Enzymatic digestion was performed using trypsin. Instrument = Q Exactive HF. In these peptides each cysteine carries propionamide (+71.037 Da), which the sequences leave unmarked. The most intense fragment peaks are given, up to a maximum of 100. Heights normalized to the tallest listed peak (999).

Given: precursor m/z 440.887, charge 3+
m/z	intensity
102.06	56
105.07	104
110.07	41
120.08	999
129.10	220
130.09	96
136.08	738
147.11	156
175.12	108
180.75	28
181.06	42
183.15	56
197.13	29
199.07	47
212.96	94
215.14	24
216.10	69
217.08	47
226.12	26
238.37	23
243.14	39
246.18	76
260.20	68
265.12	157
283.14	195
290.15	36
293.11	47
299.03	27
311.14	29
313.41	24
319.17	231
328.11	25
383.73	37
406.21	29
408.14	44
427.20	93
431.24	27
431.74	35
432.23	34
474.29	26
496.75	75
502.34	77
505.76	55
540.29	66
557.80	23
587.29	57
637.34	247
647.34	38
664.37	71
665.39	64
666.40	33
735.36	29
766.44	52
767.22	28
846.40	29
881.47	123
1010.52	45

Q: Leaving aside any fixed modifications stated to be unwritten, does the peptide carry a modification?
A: The answer is no.

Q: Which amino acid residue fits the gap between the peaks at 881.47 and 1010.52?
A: It works out to 129.05, which fits glutamate (E) (residue mass 129.04).

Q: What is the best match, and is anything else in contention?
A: FYEDTYNKLK
Estimated confidence: 99%

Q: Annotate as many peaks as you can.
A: 102.06: imm E; 120.08: imm F; 129.10: y1-H2O+; 130.09: y1-NH3+; 136.08: imm Y; 147.11: y1+; 199.07: internal-DT-H2O; 217.08: internal-DT; 260.20: y2+; 265.12: internal-TY; 283.14: a2+; 293.11: internal-YE; 311.14: b2+; 383.73: y6++; 406.21: internal-YNK; 408.14: internal-YED; 432.23: y7-H2O++; 496.75: y8-H2O++; 502.34: y4+; 505.76: y8++; 587.29: y9++; 766.44: y6+; 881.47: y7+; 1010.52: y8+

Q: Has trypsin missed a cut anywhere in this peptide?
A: Yes: after K8 (1 in all).

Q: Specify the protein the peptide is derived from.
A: CD9 antigen (CD9, P30932), residues 122 to 131.

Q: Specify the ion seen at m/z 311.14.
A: That's b2+ at m/z 311.14, in other words the first 2 residues (FY), charge 1+.